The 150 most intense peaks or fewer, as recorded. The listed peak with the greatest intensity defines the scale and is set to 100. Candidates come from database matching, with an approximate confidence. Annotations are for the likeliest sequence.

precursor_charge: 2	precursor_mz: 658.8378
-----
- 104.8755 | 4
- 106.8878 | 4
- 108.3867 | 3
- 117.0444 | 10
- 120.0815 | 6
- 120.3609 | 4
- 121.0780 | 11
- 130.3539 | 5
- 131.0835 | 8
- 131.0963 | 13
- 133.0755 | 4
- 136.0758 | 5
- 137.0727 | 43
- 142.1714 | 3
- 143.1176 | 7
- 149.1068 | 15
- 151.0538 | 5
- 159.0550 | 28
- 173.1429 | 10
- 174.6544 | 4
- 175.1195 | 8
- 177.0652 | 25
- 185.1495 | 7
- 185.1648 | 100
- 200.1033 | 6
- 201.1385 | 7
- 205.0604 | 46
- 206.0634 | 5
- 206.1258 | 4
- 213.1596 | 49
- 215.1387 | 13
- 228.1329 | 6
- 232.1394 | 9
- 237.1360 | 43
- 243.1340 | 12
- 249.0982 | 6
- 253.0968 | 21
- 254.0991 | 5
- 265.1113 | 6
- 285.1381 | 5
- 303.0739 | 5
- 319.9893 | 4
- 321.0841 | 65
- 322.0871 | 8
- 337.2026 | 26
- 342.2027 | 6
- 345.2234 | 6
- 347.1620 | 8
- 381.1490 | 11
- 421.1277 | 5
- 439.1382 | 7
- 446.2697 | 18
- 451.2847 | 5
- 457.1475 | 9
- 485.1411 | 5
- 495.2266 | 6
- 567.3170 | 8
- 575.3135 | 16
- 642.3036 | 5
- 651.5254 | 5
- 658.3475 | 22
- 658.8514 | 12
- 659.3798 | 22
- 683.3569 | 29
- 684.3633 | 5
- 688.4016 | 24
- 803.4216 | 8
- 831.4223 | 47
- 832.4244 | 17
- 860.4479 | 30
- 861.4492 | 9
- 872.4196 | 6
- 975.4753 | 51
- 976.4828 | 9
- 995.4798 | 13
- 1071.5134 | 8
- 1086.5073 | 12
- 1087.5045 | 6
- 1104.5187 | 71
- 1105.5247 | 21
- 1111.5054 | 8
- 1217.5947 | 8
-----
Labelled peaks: 175.1195 y1 | 232.1394 y2 | 345.2234 y3 | 446.2697 y4 | 575.3135 y5 | 688.4016 y6 | 803.4216 y7 | 860.4479 y8 | 975.4753 y9 | 1104.5187 y10 | 1217.5947 y11 | 213.1596 b2 | 342.2027 b3 | 1086.5073 y10-H2O | 185.1648 a2 | 861.4492 y8 13C | 976.4828 y9 13C | 1087.5045 y10-H2O 13C | 1105.5247 y10 13C
Candidates:
* VLEDGDLETLGR 99%
Chemical formula: C55H93N15O22
Monoisotopic mass: 1315.6620 Da
Share of listed intensity explained: 37%
Bond coverage: 11 of 11
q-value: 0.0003
Protein: carotenoid 9,10-dioxygenase (LOC112275097, A9RJA4)
Position in protein: 195-206
Taxon: Physcomitrium patens
Measured neutral mass: 1315.661 Da
Residues whose order the peaks leave open: none

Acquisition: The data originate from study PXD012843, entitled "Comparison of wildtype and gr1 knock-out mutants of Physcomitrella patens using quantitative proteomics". Material from Physcomitrium patens was analysed. Digestion enzyme: trypsin. Mass spectrometer Q Exactive, fragmentation HCD.